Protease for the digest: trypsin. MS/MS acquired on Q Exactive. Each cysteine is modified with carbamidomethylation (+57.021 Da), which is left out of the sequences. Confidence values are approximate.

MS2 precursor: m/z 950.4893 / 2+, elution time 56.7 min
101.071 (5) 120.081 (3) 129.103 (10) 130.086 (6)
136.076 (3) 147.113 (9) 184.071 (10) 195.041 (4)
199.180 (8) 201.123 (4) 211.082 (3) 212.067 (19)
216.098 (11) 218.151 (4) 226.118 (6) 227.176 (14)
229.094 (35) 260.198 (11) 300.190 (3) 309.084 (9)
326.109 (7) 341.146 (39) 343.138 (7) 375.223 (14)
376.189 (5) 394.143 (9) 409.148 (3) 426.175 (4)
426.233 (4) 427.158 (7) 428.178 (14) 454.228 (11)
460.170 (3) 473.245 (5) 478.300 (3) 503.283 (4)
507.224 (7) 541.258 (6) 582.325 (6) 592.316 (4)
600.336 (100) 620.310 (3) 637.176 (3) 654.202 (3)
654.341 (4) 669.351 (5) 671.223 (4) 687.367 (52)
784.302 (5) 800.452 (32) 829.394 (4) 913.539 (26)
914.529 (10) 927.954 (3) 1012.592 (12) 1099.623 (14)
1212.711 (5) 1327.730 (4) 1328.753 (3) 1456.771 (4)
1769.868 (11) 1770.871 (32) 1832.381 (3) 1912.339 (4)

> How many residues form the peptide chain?
It contains 17 residues.

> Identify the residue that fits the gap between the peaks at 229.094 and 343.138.
Gap: 114.044 | Match: asparagine (N) | Residue mass: 114.043

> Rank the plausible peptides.
NNNTEDLSVILSPQDLK
Conf.: confident
Alternatives: none close

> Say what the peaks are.
600.336 is y(5), 687.367 is y(6), 341.146 is internal-PQD, 229.094 is b(2), 800.452 is y(7), 913.539 is y(8), 212.067 is b(2)-NH3, 428.178 is internal-SPQD, 375.223 is y(3), 227.176 is internal-IL, 1099.623 is y(10), 1012.592 is y(9), 216.098 is internal-NT, 454.228 is internal-PQDL, 260.198 is y(2), 129.103 is y(1)-H2O, 147.113 is y(1), 199.180 is internal-IL-CO, 343.138 is b(3), 326.109 is b(3)-NH3, 427.158 is b(4)-NH3, 226.118 is internal-PQ, 582.325 is y(5)-H2O, 130.086 is y(1)-NH3, 101.071 is imm Q, 1212.711 is y(11), 669.351 is y(6)-H2O, 784.302 is b(7)-NH3, 426.233 is internal-LSPQ, 426.175 is b(4)-H2O, 1327.730 is y(12), 201.123 is internal-LS, 671.223 is b(6)-NH3, 503.283 is y(4), 1456.771 is y(13), 300.190 is internal-LSV, 460.170 is internal-NTED, 211.082 is b(2)-H2O

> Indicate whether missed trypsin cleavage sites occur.
No site was missed.

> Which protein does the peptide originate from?
V-type ATP synthase subunit E (atpE, S6A019, Treponema pedis), residues 118 to 134.